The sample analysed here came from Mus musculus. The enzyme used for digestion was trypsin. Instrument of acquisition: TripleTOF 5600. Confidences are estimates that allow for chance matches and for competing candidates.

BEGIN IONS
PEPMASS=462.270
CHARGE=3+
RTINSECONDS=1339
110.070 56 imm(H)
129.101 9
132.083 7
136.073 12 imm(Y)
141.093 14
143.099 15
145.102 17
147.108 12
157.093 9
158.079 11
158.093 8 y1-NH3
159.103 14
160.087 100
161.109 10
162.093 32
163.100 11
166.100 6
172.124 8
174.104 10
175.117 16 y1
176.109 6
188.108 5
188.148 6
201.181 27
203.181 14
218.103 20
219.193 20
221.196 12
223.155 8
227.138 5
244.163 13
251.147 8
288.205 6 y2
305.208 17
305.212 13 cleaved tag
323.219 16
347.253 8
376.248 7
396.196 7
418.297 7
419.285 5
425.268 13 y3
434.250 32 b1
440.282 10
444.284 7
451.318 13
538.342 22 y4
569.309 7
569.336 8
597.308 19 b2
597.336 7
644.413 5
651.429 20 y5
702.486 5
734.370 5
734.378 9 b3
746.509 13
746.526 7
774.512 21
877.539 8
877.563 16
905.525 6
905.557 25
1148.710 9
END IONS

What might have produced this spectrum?
(itraq8)-EYHLLHLR
Certainty: 0.99